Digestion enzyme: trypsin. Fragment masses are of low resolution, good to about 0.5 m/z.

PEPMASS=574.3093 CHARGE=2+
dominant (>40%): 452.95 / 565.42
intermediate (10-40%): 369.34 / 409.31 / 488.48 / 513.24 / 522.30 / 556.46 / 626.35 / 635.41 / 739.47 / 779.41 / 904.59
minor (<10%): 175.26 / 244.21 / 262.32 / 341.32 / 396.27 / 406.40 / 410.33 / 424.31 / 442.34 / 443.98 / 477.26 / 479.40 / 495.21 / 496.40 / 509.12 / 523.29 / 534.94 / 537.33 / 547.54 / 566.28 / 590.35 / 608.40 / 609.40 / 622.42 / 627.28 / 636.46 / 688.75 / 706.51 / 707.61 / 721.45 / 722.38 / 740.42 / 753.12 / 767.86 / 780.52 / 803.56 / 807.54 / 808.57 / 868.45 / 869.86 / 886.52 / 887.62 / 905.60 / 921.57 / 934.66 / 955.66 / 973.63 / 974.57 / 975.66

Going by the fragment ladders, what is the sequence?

Precursor m/z 574.3093, charge 2+, neutral mass 1146.604 Da.

From a start of water plus a proton (19.018), the y ions read from the C-terminal end:
y2 262.32: +243.30 = perhaps D + K/Q, or E + N, or G + W, or R + S (order unknown)
y3 409.31: +146.99 = F
y4 522.30: +112.99 = L/I
y5 635.41: +113.11 = L/I
y6 706.51: +71.10 = A
y7 807.54: +101.03 = T
y8 904.59: +97.05 = P
y9 975.66: +71.07 = A
From the last y ion up to MH+: 171.95 = perhaps A + T, or D + G (order unknown)

Here is the b series, read from the N-terminus and starting from a proton (1.007):
b ion 442.34: +441.33 = a gap that this step does not resolve
b ion 513.24: +70.90 = A
b ion 626.35: +113.11 = L/I
b ion 739.47: +113.12 = L/I
b ion 886.52: +147.05 = F
Last b ion to whole peptide (MH+, less water): 243.08 = perhaps D + K/Q, or E + N, or G + W, or R + S (order unknown)

That gives {171.95}APTALLF{243.30}; these steps do not settle the rest. L is written for L/I.

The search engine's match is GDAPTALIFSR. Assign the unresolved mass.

GD weighs 172.048, for the gap of 171.95.
SR weighs 243.133, for the gap of 243.30.
Calculated mass 1146.603 Da; observed 1146.604 Da.

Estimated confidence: 99%
What each peak is:
ion	m/z
y2	262.32
y3	409.31
y4	522.30
y5	635.41
y6	706.51
y7	807.54
y8	904.59
y8++	452.95
y9	975.66
y9++	488.48
b5	442.34
b6	513.24
b7	626.35
b8	739.47
b9	886.52
b5-H2O	424.31
b6-H2O	495.21
b7-H2O	608.40
b8-H2O	721.45
b9-H2O	868.45
p-H2O++	565.42
y3 isotope	410.33
b6-H2O isotope	496.40
y4 isotope	523.29
b7-H2O isotope	609.40
b7 isotope	627.28
y5 isotope	636.46
y6 isotope	707.61
b8-H2O isotope	722.38
b8 isotope	740.42
y7 isotope	808.57
y8 isotope	905.60